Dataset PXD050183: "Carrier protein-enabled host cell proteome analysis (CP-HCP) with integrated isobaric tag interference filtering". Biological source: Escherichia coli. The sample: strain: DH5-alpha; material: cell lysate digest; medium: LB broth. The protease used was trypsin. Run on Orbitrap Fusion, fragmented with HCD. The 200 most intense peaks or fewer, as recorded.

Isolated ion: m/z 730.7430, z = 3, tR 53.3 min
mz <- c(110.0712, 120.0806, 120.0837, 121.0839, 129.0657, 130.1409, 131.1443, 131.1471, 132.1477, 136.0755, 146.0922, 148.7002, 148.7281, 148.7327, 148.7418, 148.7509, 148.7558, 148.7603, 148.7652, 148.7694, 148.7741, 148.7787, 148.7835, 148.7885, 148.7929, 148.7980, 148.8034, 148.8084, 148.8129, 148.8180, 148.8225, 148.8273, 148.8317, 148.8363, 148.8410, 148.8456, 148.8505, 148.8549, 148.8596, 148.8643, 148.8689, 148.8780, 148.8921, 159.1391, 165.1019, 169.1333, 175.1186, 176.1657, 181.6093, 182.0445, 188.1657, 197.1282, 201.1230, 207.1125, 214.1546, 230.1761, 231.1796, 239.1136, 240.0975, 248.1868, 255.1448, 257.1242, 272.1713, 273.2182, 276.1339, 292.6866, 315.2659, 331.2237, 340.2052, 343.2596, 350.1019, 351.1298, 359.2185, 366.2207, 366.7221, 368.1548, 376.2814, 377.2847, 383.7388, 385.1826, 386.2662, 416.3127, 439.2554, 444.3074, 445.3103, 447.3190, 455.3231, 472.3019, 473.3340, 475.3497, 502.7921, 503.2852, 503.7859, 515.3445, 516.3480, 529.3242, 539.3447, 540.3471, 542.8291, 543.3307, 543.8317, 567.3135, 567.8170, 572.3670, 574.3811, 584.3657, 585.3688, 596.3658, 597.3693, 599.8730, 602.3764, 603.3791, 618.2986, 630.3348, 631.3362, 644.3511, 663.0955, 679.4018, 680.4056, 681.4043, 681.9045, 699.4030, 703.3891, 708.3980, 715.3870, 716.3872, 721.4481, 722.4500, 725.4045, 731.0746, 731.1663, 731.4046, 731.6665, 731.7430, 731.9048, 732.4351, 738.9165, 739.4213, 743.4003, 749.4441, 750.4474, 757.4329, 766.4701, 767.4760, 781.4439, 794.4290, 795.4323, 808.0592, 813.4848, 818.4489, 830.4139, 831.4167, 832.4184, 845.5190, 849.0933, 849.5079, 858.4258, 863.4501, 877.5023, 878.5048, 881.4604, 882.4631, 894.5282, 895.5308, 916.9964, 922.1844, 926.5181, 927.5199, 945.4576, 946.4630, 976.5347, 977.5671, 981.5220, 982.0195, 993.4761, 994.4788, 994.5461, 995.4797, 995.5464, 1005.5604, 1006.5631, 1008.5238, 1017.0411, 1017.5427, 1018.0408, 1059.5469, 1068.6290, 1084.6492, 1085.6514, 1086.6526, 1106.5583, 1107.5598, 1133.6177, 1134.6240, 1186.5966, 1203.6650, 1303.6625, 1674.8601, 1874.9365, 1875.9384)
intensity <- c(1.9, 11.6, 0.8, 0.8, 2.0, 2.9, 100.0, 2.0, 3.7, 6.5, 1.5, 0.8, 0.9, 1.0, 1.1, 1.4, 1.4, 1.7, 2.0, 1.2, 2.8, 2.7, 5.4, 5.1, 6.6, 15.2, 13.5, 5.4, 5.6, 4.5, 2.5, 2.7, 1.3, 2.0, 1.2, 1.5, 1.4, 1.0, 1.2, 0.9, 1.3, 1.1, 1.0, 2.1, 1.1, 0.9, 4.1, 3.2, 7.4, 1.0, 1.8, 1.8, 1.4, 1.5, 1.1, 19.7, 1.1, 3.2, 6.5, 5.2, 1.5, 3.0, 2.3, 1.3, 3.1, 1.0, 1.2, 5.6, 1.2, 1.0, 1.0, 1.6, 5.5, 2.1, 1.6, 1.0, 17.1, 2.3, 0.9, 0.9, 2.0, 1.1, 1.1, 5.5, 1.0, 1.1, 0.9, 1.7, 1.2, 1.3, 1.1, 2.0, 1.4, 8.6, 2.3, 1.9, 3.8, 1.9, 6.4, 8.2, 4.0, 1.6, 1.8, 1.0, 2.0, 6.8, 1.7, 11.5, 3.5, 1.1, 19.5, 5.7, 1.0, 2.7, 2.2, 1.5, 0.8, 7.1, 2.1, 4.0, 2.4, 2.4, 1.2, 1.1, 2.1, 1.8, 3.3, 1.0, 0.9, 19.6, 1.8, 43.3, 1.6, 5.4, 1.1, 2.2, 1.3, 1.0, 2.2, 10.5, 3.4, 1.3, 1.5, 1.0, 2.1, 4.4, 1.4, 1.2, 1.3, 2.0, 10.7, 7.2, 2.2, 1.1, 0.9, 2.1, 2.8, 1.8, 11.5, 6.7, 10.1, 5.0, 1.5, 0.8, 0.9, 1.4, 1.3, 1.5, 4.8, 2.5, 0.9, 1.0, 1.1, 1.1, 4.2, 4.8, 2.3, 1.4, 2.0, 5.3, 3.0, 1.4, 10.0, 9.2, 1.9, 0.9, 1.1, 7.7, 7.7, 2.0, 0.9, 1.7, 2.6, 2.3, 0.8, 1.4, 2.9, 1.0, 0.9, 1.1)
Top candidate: [TMT6plex]-EIGADDYIPK[TMT6plex]PFNPR (0.95)
Modifications: a TMT 6/10/11-plex tag on the N-terminus and a TMT 6/10/11-plex tag on K10; Formula: C95[13C]8H158N22[15N]2O28; Error: +8.4 ppm; Explained intensity: 30%; Cleavages seen: 10 of 14; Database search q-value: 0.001; Protein match: DNA-binding dual transcriptional regulator OmpR (ompR, P0AA18); Position in protein: 96-110; Protein's organism: Escherichia coli
What each peak is: 120.0806 -> imm(F), 121.0839 -> imm(F) iso1, 130.1409 -> tag reporter, 131.1443 -> tag reporter, 131.1471 -> tag reporter, 132.1477 -> tag reporter iso1, 136.0755 -> imm(Y), 175.1186 -> y1+, 255.1448 -> y2-NH3+, 272.1713 -> y2+, 331.2237 -> a1+, 359.2185 -> b1+, 444.3074 -> a2+, 445.3103 -> a2+ iso1, 472.3019 -> b2+, 529.3242 -> b3+, 542.8291 -> y7++, 543.3307 -> y7++ iso1, 543.8317 -> y7++ iso2, 630.3348 -> y5+, 631.3362 -> y5+ iso1, 715.3870 -> b5+, 716.3872 -> b5+ iso1, 830.4139 -> b6+, 831.4167 -> b6+ iso1, 832.4184 -> b6+ iso2, 993.4761 -> b7+, 994.4788 -> b7+ iso1, 995.4797 -> b7+ iso2, 1084.6492 -> y7+, 1085.6514 -> y7+ iso1, 1086.6526 -> y7+ iso2, 1106.5583 -> b8+